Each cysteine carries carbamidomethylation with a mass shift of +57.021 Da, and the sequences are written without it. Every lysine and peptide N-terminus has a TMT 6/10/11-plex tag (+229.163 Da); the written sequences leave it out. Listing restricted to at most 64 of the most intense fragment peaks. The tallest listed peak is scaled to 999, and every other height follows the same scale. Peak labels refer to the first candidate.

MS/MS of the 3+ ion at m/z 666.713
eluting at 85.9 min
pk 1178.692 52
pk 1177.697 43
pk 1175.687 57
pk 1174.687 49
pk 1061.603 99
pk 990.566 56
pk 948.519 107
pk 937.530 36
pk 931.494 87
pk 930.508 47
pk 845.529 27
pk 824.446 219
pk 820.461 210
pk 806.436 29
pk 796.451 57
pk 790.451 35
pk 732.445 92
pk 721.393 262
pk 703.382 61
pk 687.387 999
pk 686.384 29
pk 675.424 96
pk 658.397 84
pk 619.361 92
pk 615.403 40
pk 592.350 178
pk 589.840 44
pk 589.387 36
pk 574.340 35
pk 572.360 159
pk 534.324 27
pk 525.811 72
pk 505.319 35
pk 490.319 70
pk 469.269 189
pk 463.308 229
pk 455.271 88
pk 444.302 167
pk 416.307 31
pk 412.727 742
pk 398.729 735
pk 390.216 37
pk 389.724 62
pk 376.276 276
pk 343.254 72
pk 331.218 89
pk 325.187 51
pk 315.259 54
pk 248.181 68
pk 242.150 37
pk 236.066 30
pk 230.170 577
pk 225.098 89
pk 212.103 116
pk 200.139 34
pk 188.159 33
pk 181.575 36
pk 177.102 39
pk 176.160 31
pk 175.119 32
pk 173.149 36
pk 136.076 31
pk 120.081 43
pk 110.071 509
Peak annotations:
* 376.276 = y1
* 463.308 = y2
* 592.350 = y3
* 721.393 = y4
* 820.461 = y5
* 948.519 = y6
* 1061.603 = y7
* 1174.687 = y8
* 331.218 = b1
* 444.302 = b2
* 572.360 = b3
* 687.387 = b4
* 824.446 = b5
* 412.727 = b5 2+
* 937.530 = b6
* 469.269 = b6 2+
* 525.811 = b7 2+
* 589.840 = b8 2+
* 574.340 = y3-H2O
* 703.382 = y4-H2O
* 930.508 = y6-H2O
* 931.494 = y6-NH3
* 806.436 = b5-H2O
* 416.307 = a2
* 796.451 = a5
* 242.150 = internal IQ
* 110.071 = immonium H
* 230.170 = tag ion
* 1175.687 = y8 isotope
Candidate sequences:
* TIQDHLLQVEESK, probability 0.99
Matched intensity: 69%; Bond coverage: 12 of 12; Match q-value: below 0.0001; Protein match: Nucleoprotein TPR (Tpr, F6ZDS4); Protein positions: 397-409; Neutral mass: 1997.117 Da; Residues whose order the peaks leave open: none
Likely co-fragmented peptide: LTVDGLEK [z=2] - y2 505.319, b4 658.397, y4 675.424, y5 790.451, y7 990.566

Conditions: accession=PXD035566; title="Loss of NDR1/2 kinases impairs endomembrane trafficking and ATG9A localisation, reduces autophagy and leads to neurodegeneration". Derived from Mus musculus. Recorded for this sample: strain: C57BL/6J background; material: hippocampus; time: postnatal day 20; extract: total proteome (phospho-enrichment flow-through), high-pH reversed-phase fraction; tmt mix: 5 control and 5 Ndr1/2 double knockout hippocampi; fraction: high-pH fraction 4. The digestion used trypsin. The instrument in this experiment was Orbitrap Eclipse; ions were fragmented by HCD.